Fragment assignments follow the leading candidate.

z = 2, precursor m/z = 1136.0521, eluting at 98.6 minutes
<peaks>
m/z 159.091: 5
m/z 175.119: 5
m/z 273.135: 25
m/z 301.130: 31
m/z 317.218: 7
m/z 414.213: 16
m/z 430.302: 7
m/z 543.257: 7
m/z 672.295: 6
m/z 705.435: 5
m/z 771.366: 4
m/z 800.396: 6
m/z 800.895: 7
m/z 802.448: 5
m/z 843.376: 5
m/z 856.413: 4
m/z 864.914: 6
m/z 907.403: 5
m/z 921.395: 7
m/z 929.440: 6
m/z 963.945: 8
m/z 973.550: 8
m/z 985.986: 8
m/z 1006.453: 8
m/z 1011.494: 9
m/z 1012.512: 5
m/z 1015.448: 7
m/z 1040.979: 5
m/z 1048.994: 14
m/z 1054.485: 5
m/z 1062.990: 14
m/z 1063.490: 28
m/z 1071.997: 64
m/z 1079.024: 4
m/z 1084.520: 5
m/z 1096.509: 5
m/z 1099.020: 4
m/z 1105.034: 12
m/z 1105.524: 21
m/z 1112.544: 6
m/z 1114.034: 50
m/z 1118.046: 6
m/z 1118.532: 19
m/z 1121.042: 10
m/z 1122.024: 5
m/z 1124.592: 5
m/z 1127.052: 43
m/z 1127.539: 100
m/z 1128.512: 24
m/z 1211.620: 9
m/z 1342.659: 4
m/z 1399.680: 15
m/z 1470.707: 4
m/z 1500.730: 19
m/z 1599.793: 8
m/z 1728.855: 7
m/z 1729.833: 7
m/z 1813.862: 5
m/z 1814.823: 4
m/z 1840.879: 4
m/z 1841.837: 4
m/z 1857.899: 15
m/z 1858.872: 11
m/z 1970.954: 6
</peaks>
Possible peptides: unknown
Measured neutral mass: 2270.090 Da

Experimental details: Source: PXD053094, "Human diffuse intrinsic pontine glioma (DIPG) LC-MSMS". Sampled organism(s): Homo sapiens. The study examines how H3.3K27M oncohistones drive CREB5/ID1 expression to sustain stem-like states in diffuse intrinsic pontine glioma cells, and how CREB5 cooperates with BRG1. Flag-tag immunoprecipitation coupled with mass spectrometry was used to identify interaction partners of a Flag-tagged bait, compared with an empty-vector control. Conditions of this sample: material: anti-Flag immunoprecipitate from whole-cell lysate; extract: Flag affinity pull-down, SDS-PAGE gel bands. Protease for the digest: trypsin. Spectra from Q Exactive HF, fragmentation method HCD.